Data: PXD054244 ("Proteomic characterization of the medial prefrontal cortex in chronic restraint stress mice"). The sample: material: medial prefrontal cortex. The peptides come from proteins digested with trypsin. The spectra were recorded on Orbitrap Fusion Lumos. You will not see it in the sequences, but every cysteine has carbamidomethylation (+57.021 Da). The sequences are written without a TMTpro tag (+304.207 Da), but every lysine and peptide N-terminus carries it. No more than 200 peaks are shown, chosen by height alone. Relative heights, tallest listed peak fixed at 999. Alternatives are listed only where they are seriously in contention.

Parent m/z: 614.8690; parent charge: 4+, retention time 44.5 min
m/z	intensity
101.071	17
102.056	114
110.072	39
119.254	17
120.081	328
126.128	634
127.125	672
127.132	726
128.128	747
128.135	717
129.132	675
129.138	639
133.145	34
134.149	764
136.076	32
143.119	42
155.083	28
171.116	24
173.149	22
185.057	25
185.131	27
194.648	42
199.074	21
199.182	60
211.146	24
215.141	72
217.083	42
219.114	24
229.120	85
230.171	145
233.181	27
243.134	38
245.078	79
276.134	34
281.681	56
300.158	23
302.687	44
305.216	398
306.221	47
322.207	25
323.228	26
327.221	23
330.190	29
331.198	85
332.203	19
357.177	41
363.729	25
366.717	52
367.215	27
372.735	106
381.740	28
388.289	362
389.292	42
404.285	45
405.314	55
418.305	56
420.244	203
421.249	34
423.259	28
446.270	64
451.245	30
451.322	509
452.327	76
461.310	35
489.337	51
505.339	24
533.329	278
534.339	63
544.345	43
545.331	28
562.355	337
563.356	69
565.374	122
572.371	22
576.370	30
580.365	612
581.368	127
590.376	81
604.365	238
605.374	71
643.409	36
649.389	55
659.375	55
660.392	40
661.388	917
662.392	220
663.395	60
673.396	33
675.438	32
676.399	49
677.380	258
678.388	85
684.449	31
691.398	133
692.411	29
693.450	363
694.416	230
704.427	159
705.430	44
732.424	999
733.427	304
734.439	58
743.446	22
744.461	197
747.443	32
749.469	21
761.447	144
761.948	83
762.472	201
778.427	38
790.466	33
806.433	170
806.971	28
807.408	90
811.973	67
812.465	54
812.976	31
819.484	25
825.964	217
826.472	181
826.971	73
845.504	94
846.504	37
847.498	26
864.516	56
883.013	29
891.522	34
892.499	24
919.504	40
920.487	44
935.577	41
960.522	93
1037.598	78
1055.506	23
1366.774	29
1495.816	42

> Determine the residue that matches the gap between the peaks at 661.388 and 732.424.
A gap of 71.036 fits alanine (A), residue mass 71.037.

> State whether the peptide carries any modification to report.
No, none to report.

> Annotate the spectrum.
* 451.322 = y1 +K
* 580.365 = y2 +E
* 693.450 = y3 +I
* 935.577 = y5 +EL
* 684.449 = y6++ +K
* 420.244 = b1 +D
* 533.329 = b2 +L
* 604.365 = b3 +A
* 661.388 = b4 +G
* 732.424 = b5 +A
* 845.504 = b6 +L
* 761.447 = b9++ +DEK
* 825.964 = b10++ +E
* 562.355 = y2-H2O
* 281.681 = y2-H2O++
* 675.438 = y3-H2O
* 576.370 = a3
* 704.427 = a5
* 819.484 = precursor+++
* 185.131 = internal LA
* 215.141 = internal EL-CO
* 217.083 = internal DE-CO
* 229.120 = internal LD
* 243.134 = internal EL
* 245.078 = internal DE
* 300.158 = internal ALD
* 357.177 = internal GALD
* 659.375 = internal DEK-H2O
* 677.380 = internal DEK
* 691.398 = internal EKE
* 790.466 = internal LDEK
* 102.056 = E immonium
* 305.216 = cleaved tag
* 126.128 = tag reporter
* 127.125 = tag reporter
* 127.132 = tag reporter
* 128.128 = tag reporter
* 128.135 = tag reporter
* 129.132 = tag reporter
* 129.138 = tag reporter
* 133.145 = tag reporter
* 134.149 = tag reporter
* 306.221 = cleaved tag isotope
* 421.249 = b1 isotope
* 452.327 = y1 isotope
* 563.356 = y2-H2O isotope
* 581.368 = y2 isotope
* 605.374 = b3 isotope
* 662.392 = b4 isotope
* 663.395 = b4 2nd isotope
* 678.388 = internal DEK isotope
* 705.430 = a5 isotope
* 733.427 = b5 isotope
* 761.948 = b9++ isotope
* 826.472 = b10++ isotope
* 826.971 = b10++ 2nd isotope
* 846.504 = b6 isotope

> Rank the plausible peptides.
{"DLAGALDEKELIEK": "99%"}

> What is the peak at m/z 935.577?
The peak at m/z 935.577 is y5: the last 5 residues (ELIEK), charge 1+.